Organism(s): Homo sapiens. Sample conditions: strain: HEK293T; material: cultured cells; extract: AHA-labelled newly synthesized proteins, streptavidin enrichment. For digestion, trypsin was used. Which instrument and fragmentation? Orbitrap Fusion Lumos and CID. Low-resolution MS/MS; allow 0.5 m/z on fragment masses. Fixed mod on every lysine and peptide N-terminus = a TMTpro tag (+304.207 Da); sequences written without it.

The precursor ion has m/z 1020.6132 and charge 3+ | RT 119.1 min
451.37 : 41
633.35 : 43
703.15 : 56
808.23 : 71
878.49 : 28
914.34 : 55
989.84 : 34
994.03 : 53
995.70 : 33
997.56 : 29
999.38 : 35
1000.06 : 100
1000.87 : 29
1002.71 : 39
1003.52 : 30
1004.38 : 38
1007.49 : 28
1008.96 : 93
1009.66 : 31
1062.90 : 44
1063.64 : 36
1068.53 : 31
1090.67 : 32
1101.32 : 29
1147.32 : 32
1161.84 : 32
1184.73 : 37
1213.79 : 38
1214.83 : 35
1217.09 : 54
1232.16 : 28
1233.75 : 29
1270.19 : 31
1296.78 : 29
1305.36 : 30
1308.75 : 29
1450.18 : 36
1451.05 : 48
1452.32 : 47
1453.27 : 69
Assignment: PLLESQKPLPDAVLEELQK [medium, 75%]
Observed mass: 3058.818 Da
Ions assigned: 451.37 = y1+, 1063.64 = y6+, 1233.75 = y8+, 1217.09 = y16++, 703.15 = b7++, 808.23 = b9++, 914.34 = b11++, 999.38 = b13++, 1184.73 = b16++, 1305.36 = b18++, 1232.16 = b17-H2O++